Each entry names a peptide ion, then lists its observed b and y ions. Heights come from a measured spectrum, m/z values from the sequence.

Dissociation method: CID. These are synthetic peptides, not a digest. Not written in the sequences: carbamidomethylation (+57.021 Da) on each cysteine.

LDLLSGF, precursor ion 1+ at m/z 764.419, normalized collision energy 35
#1 mz=223.108; I=1; id=y2
#2 mz=229.118; I=4; id=b2
#3 mz=310.140; I=6; id=y3
#4 mz=342.202; I=74; id=b3
#5 mz=423.224; I=20; id=y4
#6 mz=455.286; I=54; id=b4
#7 mz=536.308; I=27; id=y5
#8 mz=542.318; I=72; id=b5
#9 mz=599.340; I=100; id=b6
#10 mz=651.335; I=3; id=y6

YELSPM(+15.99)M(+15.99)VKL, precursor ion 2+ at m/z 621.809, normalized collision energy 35
#1 mz=260.197; I=16; id=y2
#2 mz=293.113; I=90; id=b2
#3 mz=359.265; I=3; id=y3
#4 mz=375.698; I=14; id=y6^2
#5 mz=406.197; I=29; id=b3
#6 mz=419.214; I=1; id=y7^2
#7 mz=475.756; I=34; id=y8^2
#8 mz=493.229; I=29; id=b4
#9 mz=506.301; I=5; id=y4
#10 mz=540.277; I=2; id=y9^2
#11 mz=556.262; I=7; id=b9^2
#12 mz=590.282; I=24; id=b5
#13 mz=653.336; I=2; id=y5
#14 mz=737.317; I=4; id=b6
#15 mz=750.389; I=96; id=y6
#16 mz=837.421; I=94; id=y7
#17 mz=884.353; I=4; id=b7
#18 mz=950.505; I=100; id=y8
#19 mz=983.421; I=37; id=b8
#20 mz=1079.547; I=2; id=y9

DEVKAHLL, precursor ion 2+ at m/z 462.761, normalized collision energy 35
#1 mz=245.186; I=29; id=y2
#2 mz=340.726; I=38; id=y6^2
#3 mz=344.145; I=6; id=b3
#4 mz=382.245; I=5; id=y3
#5 mz=397.214; I=100; id=b7^2
#6 mz=405.248; I=12; id=y7^2
#7 mz=453.282; I=50; id=y4
#8 mz=543.277; I=2; id=b5
#9 mz=581.377; I=15; id=y5
#10 mz=680.445; I=53; id=y6
#11 mz=793.420; I=6; id=b7

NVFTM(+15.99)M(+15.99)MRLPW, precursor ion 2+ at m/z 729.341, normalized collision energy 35
#1 mz=205.097; I=1; id=y1
#2 mz=302.150; I=59; id=y2
#3 mz=351.691; I=1; id=y5^2
#4 mz=361.187; I=6; id=b3
#5 mz=415.234; I=3; id=y3
#6 mz=425.209; I=1; id=y6^2
#7 mz=462.235; I=3; id=b4
#8 mz=498.727; I=3; id=y7^2
#9 mz=522.227; I=7; id=b8^2
#10 mz=549.251; I=3; id=y8^2
#11 mz=571.335; I=14; id=y4
#12 mz=578.769; I=8; id=b9^2
#13 mz=609.270; I=3; id=b5
#14 mz=622.785; I=35; id=y9^2
#15 mz=627.296; I=39; id=b10^2
#16 mz=672.319; I=7; id=y10^2
#17 mz=702.376; I=35; id=y5
#18 mz=756.305; I=1; id=b6
#19 mz=849.411; I=3; id=y6
#20 mz=887.346; I=4; id=b7
#21 mz=996.446; I=7; id=y7
#22 mz=1043.447; I=9; id=b8
#23 mz=1097.494; I=11; id=y8
#24 mz=1156.531; I=100; id=b9
#25 mz=1244.562; I=5; id=y9
#26 mz=1253.584; I=7; id=b10

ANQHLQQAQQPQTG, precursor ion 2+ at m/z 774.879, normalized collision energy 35
#1 mz=402.198; I=45; id=y4
#2 mz=530.257; I=10; id=y5
#3 mz=564.289; I=3; id=b5
#4 mz=574.284; I=1; id=b10^2
#5 mz=622.810; I=3; id=b11^2
#6 mz=658.315; I=5; id=y6
#7 mz=682.339; I=1; id=y12^2
#8 mz=686.839; I=19; id=b12^2
#9 mz=692.347; I=8; id=b6
#10 mz=729.353; I=9; id=y7
#11 mz=737.363; I=31; id=b13^2
#12 mz=820.406; I=12; id=b7
#13 mz=857.411; I=5; id=y8
#14 mz=891.443; I=13; id=b8
#15 mz=985.470; I=2; id=y9
#16 mz=1019.502; I=32; id=b9
#17 mz=1098.554; I=1; id=y10
#18 mz=1147.560; I=100; id=b10

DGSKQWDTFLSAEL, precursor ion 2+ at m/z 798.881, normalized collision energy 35
#1 mz=261.145; I=4; id=y2
#2 mz=332.182; I=2; id=y3
#3 mz=388.183; I=1; id=b4
#4 mz=419.214; I=15; id=y4
#5 mz=516.241; I=7; id=b5
#6 mz=532.298; I=11; id=y5
#7 mz=533.235; I=3; id=b9^2
#8 mz=589.777; I=4; id=b10^2
#9 mz=633.293; I=8; id=b11^2
#10 mz=668.812; I=6; id=b12^2
#11 mz=669.340; I=3; id=y11^2
#12 mz=679.366; I=11; id=y6
#13 mz=702.321; I=17; id=b6
#14 mz=712.856; I=4; id=y12^2
#15 mz=733.333; I=100; id=b13^2
#16 mz=741.367; I=10; id=y13^2
#17 mz=780.414; I=28; id=y7
#18 mz=817.348; I=11; id=b7
#19 mz=895.441; I=5; id=y8
#20 mz=918.395; I=15; id=b8
#21 mz=1065.464; I=25; id=b9
#22 mz=1081.520; I=5; id=y9
#23 mz=1178.548; I=52; id=b10
#24 mz=1209.579; I=2; id=y10
#25 mz=1265.580; I=16; id=b11
#26 mz=1336.617; I=22; id=b12
#27 mz=1337.674; I=13; id=y11

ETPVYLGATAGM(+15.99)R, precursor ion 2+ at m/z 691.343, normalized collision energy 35
#1 mz=379.176; I=8; id=y3
#2 mz=427.219; I=2; id=b4
#3 mz=450.213; I=8; id=y4
#4 mz=478.237; I=2; id=y9^2
#5 mz=551.261; I=12; id=y5
#6 mz=576.298; I=100; id=y11^2
#7 mz=590.282; I=6; id=b5
#8 mz=622.298; I=8; id=y6
#9 mz=679.319; I=27; id=y7
#10 mz=703.366; I=7; id=b6
#11 mz=760.388; I=3; id=b7
#12 mz=792.403; I=24; id=y8
#13 mz=831.425; I=5; id=b8
#14 mz=932.472; I=4; id=b9
#15 mz=955.467; I=19; id=y9
#16 mz=1003.509; I=3; id=b10
#17 mz=1151.588; I=5; id=y11

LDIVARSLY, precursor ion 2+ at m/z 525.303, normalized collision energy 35
#1 mz=182.081; I=46; id=y1
#2 mz=229.118; I=16; id=b2
#3 mz=295.165; I=26; id=y2
#4 mz=342.202; I=25; id=b3
#5 mz=354.706; I=2; id=y6^2
#6 mz=378.224; I=5; id=b7^2
#7 mz=382.197; I=4; id=y3
#8 mz=411.248; I=26; id=y7^2
#9 mz=434.766; I=51; id=b8^2
#10 mz=441.271; I=18; id=b4
#11 mz=468.761; I=3; id=y8^2
#12 mz=512.308; I=17; id=b5
#13 mz=538.298; I=24; id=y4
#14 mz=609.336; I=58; id=y5
#15 mz=668.409; I=10; id=b6
#16 mz=708.404; I=55; id=y6
#17 mz=755.441; I=12; id=b7
#18 mz=821.488; I=31; id=y7
#19 mz=868.525; I=100; id=b8
#20 mz=936.515; I=4; id=y8

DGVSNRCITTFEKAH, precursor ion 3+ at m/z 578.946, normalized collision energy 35
#1 mz=227.114; I=2; id=y2
#2 mz=272.124; I=4; id=b3
#3 mz=316.164; I=4; id=y5^2
#4 mz=355.209; I=4; id=y3
#5 mz=359.156; I=1; id=b4
#6 mz=366.687; I=7; id=y6^2
#7 mz=395.169; I=3; id=b7^2
#8 mz=417.211; I=10; id=y7^2
#9 mz=451.711; I=5; id=b8^2
#10 mz=473.199; I=3; id=b5
#11 mz=484.251; I=15; id=y4
#12 mz=502.235; I=9; id=b9^2
#13 mz=552.759; I=7; id=b10^2
#14 mz=553.769; I=4; id=y9^2
#15 mz=626.293; I=1; id=b11^2
#16 mz=629.300; I=2; id=b6
#17 mz=631.320; I=25; id=y5
#18 mz=688.841; I=6; id=y11^2
#19 mz=690.814; I=2; id=b12^2
#20 mz=732.367; I=100; id=y6
#21 mz=754.862; I=2; id=b13^2
#22 mz=781.891; I=9; id=y13^2
#23 mz=789.331; I=7; id=b7
#24 mz=790.380; I=11; id=b14^2
#25 mz=833.415; I=23; id=y7
#26 mz=902.415; I=9; id=b8
#27 mz=1003.463; I=4; id=b9
#28 mz=1104.510; I=2; id=b10

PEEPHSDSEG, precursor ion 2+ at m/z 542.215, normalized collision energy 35
#1 mz=205.082; I=2; id=y2
#2 mz=227.103; I=23; id=b2
#3 mz=339.148; I=6; id=b6^2
#4 mz=356.145; I=28; id=b3
#5 mz=364.646; I=5; id=y7^2
#6 mz=396.662; I=22; id=b7^2
#7 mz=429.167; I=6; id=y8^2
#8 mz=440.178; I=12; id=b8^2
#9 mz=453.198; I=1; id=b4
#10 mz=494.173; I=20; id=y5
#11 mz=504.699; I=100; id=b9^2
#12 mz=590.257; I=28; id=b5
#13 mz=631.232; I=2; id=y6
#14 mz=677.289; I=16; id=b6
#15 mz=728.285; I=36; id=y7
#16 mz=792.316; I=16; id=b7
#17 mz=857.327; I=37; id=y8
#18 mz=986.370; I=7; id=y9

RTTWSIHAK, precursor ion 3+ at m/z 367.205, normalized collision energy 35
#1 mz=129.582; I=9; id=b2^2
#2 mz=147.113; I=7; id=y1
#3 mz=178.108; I=10; id=y3^2
#4 mz=218.150; I=12; id=y2
#5 mz=234.650; I=15; id=y4^2
#6 mz=258.156; I=14; id=b2
#7 mz=273.145; I=26; id=b4^2
#8 mz=278.166; I=39; id=y5^2
#9 mz=316.661; I=9; id=b5^2
#10 mz=355.209; I=70; id=y3
#11 mz=359.204; I=72; id=b3
#12 mz=371.206; I=3; id=y6^2
#13 mz=421.730; I=1; id=y7^2
#14 mz=441.733; I=31; id=b7^2
#15 mz=468.293; I=60; id=y4
#16 mz=477.251; I=87; id=b8^2
#17 mz=545.283; I=23; id=b4
#18 mz=555.325; I=100; id=y5
#19 mz=632.315; I=22; id=b5
#20 mz=741.404; I=3; id=y6
#21 mz=745.399; I=8; id=b6

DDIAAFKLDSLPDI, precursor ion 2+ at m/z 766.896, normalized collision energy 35
#1 mz=344.182; I=57; id=y3
#2 mz=415.182; I=3; id=b4
#3 mz=457.266; I=5; id=y4
#4 mz=486.219; I=4; id=b5
#5 mz=544.298; I=3; id=y5
#6 mz=595.309; I=1; id=b11^2
#7 mz=633.288; I=9; id=b6
#8 mz=643.835; I=1; id=b12^2
#9 mz=651.869; I=2; id=y12^2
#10 mz=659.325; I=2; id=y6
#11 mz=701.348; I=3; id=b13^2
#12 mz=874.467; I=4; id=b8
#13 mz=900.504; I=11; id=y8
#14 mz=989.494; I=11; id=b9
#15 mz=1047.572; I=12; id=y9
#16 mz=1076.526; I=8; id=b10
#17 mz=1118.609; I=6; id=y10
#18 mz=1189.646; I=100; id=y11

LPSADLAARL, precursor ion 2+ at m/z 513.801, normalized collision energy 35
#1 mz=211.144; I=7; id=b2
#2 mz=288.203; I=2; id=y2
#3 mz=298.176; I=2; id=b3
#4 mz=359.240; I=6; id=y3
#5 mz=369.213; I=4; id=b4
#6 mz=430.277; I=10; id=y4
#7 mz=448.253; I=51; id=b9^2
#8 mz=457.259; I=100; id=y9^2
#9 mz=484.240; I=7; id=b5
#10 mz=543.361; I=11; id=y5
#11 mz=597.324; I=2; id=b6
#12 mz=658.388; I=17; id=y6
#13 mz=668.361; I=3; id=b7
#14 mz=729.425; I=7; id=y7
#15 mz=816.457; I=27; id=y8
#16 mz=895.500; I=15; id=b9
#17 mz=913.510; I=7; id=y9

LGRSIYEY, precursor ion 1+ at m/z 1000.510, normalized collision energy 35
#1 mz=327.214; I=9; id=b3
#2 mz=414.246; I=6; id=b4
#3 mz=527.330; I=5; id=b5
#4 mz=674.303; I=2; id=y5
#5 mz=690.393; I=19; id=b6
#6 mz=819.436; I=100; id=b7
#7 mz=830.404; I=13; id=y6
#8 mz=887.426; I=6; id=y7